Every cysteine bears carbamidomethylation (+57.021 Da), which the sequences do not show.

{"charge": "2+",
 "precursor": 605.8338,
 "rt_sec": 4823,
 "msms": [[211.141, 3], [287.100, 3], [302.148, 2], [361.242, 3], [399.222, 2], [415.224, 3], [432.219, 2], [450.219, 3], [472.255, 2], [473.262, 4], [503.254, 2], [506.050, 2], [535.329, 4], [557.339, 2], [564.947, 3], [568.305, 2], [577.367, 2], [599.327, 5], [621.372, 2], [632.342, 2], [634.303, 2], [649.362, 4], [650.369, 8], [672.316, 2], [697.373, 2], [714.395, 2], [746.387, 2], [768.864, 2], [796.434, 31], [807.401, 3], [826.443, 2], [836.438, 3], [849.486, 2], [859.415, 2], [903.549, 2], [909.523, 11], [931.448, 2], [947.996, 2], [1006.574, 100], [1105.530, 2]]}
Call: GFPLFNLGAFK
P(correct): 99%
Chemical formula: C61H87N13O13
Calculated mass: 1209.6546 Da
Intensity explained: 66%
Bonds covered: 5 of 10
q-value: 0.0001
Precursor neutral mass: 1209.653 Da
Order not shown by the fragments: G1-F2, L7-K11
Peak annotations: y9 1006.574, y7 796.434, y8 909.523, y5 535.329, y6 649.362, int. PLFN 472.255, b3 302.148, y6-NH3 632.342

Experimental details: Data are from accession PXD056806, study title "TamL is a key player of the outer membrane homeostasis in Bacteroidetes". Source species: Flavobacterium johnsoniae. Recorded for this sample: medium: CYE medium. Protein digestion was performed with trypsin. Instrument used: timsTOF Pro.